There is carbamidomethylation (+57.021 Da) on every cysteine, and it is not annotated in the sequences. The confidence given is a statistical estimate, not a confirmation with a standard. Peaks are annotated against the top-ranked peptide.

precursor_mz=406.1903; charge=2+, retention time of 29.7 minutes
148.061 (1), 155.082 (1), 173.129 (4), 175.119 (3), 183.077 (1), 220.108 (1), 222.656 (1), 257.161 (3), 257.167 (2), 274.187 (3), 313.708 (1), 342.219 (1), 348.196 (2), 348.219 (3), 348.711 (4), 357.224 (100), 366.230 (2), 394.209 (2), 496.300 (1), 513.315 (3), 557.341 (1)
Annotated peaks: y1 +R 175.119 | y2 +V 274.187 | y2-17 257.161 | y5-98 513.315 | b2-18 183.077
Interpretation: EAGS[Phospho]IVR (probable, 90%)
Calculated mass: 810.3637 Da | Error: +2.9 ppm | Intensity explained: 9% | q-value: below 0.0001

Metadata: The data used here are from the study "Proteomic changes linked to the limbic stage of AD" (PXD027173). Source organism: Homo sapiens. Conditions of this sample: material: brain tissue, entorhinal cortex; clinical group: Alzheimer's disease (Braak stage III-IV); extract: Fe(III)-IMAC phosphopeptide enrichment. Digestion enzyme: trypsin. Spectra were recorded on Q Exactive HF using HCD fragmentation.